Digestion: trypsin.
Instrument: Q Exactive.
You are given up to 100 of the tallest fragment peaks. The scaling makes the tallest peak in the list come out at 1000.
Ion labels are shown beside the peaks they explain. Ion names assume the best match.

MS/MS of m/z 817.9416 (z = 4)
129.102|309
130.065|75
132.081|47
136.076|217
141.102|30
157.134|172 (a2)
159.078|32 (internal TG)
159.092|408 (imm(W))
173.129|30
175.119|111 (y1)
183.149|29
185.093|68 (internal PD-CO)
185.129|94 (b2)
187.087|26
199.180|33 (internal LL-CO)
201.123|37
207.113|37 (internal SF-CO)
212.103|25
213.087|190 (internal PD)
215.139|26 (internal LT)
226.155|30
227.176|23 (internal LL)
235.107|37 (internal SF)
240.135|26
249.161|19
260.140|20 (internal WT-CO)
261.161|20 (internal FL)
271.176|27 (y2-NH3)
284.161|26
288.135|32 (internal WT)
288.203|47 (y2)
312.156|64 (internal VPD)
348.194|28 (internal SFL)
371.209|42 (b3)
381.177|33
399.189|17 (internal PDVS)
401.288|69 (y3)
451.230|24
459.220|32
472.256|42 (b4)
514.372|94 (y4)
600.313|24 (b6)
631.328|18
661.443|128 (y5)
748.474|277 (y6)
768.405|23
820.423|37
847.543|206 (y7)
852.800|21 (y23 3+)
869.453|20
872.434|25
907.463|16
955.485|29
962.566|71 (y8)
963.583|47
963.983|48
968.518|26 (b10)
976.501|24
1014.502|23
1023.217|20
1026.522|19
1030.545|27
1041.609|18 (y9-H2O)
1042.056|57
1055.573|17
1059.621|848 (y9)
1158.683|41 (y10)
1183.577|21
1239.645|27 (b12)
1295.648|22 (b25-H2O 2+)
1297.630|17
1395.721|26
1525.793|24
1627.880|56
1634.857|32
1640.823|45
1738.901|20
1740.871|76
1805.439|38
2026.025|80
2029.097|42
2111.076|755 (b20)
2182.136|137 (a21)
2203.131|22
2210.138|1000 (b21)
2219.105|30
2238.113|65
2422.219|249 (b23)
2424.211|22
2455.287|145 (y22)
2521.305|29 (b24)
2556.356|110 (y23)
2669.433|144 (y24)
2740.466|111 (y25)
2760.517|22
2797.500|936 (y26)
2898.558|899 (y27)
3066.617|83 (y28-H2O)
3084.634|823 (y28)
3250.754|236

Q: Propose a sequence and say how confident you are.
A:
1. ALWTGALTPGRDAVLRCEAEVPDVSFLLLR	firm

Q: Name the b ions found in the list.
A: b2, b3, b4, b6, b10, b12, b20, b21, b23 and b24.